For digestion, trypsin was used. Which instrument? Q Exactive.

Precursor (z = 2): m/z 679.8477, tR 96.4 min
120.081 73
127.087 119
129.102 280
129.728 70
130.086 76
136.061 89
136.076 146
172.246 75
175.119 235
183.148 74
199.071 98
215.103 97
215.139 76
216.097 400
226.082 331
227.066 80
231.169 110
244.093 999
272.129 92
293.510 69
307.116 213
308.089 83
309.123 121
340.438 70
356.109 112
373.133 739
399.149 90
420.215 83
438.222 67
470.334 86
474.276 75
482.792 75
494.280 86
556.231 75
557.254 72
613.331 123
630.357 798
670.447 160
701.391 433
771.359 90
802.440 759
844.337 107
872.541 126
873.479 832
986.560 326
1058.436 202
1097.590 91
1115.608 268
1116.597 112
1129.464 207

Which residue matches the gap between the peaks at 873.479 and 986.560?
They sit 113.081 apart, and that matches leucine or isoleucine (L/I) (residue mass 113.084).

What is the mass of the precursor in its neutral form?
1357.681 Da; that is (m/z − 1.00728) times 2.

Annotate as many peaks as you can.
175.119 [y1 +R], 420.215 [y4 +SSA], 630.357 [y6 +PL], 701.391 [y7 +A], 802.440 [y8 +T], 873.479 [y9 +A], 986.560 [y10 +L], 1115.608 [y11 +E], 244.093 [b2 +NE], 373.133 [b3 +E], 557.254 [b5 +LA], 613.331 [y6-NH3], 1097.590 [y11-H2O], 226.082 [b2-H2O], 227.066 [b2-NH3], 356.109 [b3-NH3], 216.097 [a2]

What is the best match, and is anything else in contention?
NEELATAPLSSAR
P(correct): 0.99
Competing matches: none

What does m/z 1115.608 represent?
The peak at m/z 1115.608 is y11: the last 11 residues (ELATAPLSSAR), charge 1+.

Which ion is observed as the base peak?
m/z 244.093 = b2; the first 2 residues (NE), charge 1+.

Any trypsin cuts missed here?
There are none.